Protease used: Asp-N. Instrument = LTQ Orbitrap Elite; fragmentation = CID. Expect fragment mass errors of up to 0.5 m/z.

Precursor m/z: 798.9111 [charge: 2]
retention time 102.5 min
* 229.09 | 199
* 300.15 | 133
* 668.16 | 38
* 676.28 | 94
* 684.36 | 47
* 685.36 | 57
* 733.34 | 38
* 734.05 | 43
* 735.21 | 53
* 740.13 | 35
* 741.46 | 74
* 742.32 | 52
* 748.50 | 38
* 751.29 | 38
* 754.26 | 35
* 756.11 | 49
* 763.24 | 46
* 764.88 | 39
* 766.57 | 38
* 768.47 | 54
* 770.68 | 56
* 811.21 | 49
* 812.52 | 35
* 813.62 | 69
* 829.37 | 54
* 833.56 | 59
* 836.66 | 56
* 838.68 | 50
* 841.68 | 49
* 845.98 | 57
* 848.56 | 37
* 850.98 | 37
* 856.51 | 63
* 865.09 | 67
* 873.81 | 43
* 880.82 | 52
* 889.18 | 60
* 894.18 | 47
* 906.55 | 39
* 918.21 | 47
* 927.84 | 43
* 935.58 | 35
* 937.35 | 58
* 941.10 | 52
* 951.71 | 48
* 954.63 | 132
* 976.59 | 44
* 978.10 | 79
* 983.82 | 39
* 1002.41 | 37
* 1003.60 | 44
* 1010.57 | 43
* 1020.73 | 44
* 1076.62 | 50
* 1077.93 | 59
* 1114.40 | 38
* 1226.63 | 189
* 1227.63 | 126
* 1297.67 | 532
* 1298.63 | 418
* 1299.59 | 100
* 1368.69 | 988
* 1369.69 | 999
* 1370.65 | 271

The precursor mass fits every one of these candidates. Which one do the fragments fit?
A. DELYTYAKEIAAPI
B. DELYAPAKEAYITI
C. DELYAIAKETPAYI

A

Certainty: confident
What each peak is:
- 229.09: y2
- 300.15: y3
- 812.52: y8
- 856.51: b7
- 1076.62: y10
- 1226.63: b10
- 1227.63: b10+i
- 1297.67: b11
- 1298.63: b11+i
- 1368.69: b12
- 1369.69: b12+i